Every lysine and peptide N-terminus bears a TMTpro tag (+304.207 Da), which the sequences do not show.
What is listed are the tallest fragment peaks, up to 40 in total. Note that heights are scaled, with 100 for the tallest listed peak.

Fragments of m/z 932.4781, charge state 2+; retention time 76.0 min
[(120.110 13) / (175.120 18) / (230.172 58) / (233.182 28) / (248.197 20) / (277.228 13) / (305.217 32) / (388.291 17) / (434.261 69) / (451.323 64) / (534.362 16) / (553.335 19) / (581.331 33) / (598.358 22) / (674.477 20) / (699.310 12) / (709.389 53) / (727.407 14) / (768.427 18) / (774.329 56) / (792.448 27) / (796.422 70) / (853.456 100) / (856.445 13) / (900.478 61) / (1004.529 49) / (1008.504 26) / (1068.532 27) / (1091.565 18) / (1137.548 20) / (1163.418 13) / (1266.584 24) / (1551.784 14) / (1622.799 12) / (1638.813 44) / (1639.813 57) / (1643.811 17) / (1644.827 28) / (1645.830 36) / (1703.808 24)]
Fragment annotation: 451.323 y1, 598.358 y2, 727.407 y3, 856.445 y4, 1068.532 y6, 434.261 b1, 581.331 b2, 709.389 b3, 796.422 b4, 1008.504 b6, 1137.548 b7, 1266.584 b8, 534.362 y2-CH4SO, 792.448 y4-CH4SO, 1004.529 y6-CH4SO, 1091.565 y7-CH4SO, 553.335 a2, 768.427 a4, 900.478 p-CH4SO 2+, 305.217 tag ion
Sequence: EFQSPDEEM(+15.99)K
Estimated probability: 99%
Competing matches: nothing close
Modified residues: oxidation on M9
Chemical formula: C68[13C]14H128N14[15N]4O28S
Calculated monoisotopic mass: 1862.9217 Da
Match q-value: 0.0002
From protein: Splicing factor 3B subunit 1 (Sf3b1, Q99NB9)
Taxon: Mus musculus
Order not fixed by the main ion series: P5-D6

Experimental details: Organism: Mus musculus. The protease here was trypsin. Tandem mass spectra were obtained on Orbitrap Exploris 480 by means of HCD fragmentation.